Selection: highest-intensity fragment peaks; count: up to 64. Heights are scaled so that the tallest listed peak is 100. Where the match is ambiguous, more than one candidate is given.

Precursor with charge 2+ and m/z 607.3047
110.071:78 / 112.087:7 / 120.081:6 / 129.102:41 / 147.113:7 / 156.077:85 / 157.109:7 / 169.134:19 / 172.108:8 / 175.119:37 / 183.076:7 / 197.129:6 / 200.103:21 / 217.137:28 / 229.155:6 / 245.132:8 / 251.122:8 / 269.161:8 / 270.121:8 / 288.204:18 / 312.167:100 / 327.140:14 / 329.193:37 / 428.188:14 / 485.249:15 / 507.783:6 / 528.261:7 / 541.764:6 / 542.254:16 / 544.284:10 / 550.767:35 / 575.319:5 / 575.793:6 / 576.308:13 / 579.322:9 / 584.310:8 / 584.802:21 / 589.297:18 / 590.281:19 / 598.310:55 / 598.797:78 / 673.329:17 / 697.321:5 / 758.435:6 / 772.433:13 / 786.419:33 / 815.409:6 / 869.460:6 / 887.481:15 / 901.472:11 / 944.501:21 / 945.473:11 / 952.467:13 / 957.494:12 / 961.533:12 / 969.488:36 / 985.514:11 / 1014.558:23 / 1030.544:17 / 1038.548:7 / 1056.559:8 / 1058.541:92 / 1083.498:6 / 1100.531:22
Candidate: IMGSRQLTGNH
Probability correct: 0.90
Molecular formula: C49H84N18O16S
Explained intensity: 55%
Bond coverage: 6 of 10
Protein match: threonine ammonia-lyase (Amuc_0585, B2UPE5)
Position in protein: 528-538
Assigned peaks: 110.071 immonium H; 112.087 immonium R-NH3; 156.077 y1; 217.137 a2; 245.132 b2; 270.121 y2; 327.140 y3; 428.188 y4; 485.249 y9++; 528.261 b5-NH3; 541.764 y10-H2O++; 542.254 y10-NH3++; 550.767 y10++; 598.310 prec-H2O++; 598.797 prec-NH3++; 758.435 a7; 786.419 b7; 869.460 b8-H2O; 887.481 b8; 944.501 b9; 952.467 y9-NH3; 969.488 y9; 1030.544 a10; 1058.541 b10; 1083.498 y10-NH3; 1100.531 y10

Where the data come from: The sample originates from Akkermansia muciniphila ATCC BAA-835. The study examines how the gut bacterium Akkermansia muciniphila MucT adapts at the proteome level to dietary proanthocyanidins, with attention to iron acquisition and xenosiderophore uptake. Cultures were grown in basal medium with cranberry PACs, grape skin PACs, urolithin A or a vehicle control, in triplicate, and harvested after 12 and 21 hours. Sample details: strain: MucT (ATCC BAA-835); material: cells; medium: basal medium; treatment: vehicle control; time: 21 h. Digestion protease: trypsin. Note that the data were acquired on Orbitrap Exploris 480 with HCD fragmentation.